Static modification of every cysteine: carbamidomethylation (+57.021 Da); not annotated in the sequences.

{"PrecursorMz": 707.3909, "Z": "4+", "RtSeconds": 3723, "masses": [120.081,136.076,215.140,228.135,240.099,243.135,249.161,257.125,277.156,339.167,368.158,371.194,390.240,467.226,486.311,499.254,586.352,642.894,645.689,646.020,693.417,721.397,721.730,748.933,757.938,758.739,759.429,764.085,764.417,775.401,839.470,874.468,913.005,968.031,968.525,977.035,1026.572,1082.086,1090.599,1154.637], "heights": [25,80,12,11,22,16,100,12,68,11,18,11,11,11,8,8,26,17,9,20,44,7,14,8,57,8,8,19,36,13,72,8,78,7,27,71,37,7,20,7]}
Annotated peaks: 120.081 [imm(F)], 136.076 [imm(Y)], 215.140 [internal TI], 228.135 [internal QV], 243.135 [internal LE], 249.161 [a2], 257.125 [internal QQ], 277.156 [b2], 371.194 [internal LEQ], 390.240 [b3], 486.311 [y8^2], 499.254 [internal LEQQ], 586.352 [y10^2], 642.894 [y11^2], 693.417 [y12^2], 748.933 [y13-H2O^2], 757.938 [y13^2], 775.401 [b6], 839.470 [y14^2], 874.468 [b7], 913.005 [y15^2], 968.031 [y16-H2O^2], 968.525 [y16-NH3^2], 977.035 [y16^2], 1026.572 [y17^2], 1082.086 [y18-NH3^2], 1090.599 [y18^2], 1154.637 [y19^2]
Suggested sequence: LYLEQQVQFYETIAEKLRQALSR
Confidence: high
Formula: C128H204N34O38
Precursor error: +9.5 ppm
Bond coverage: 13 of 22
Source protein: Sorting nexin-9 (SNX9, Q9Y5X1)
Protein's organism: Homo sapiens

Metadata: The sample was sourced from Homo sapiens. Cleavage enzyme: trypsin. MS2 fragmentation method: HCD.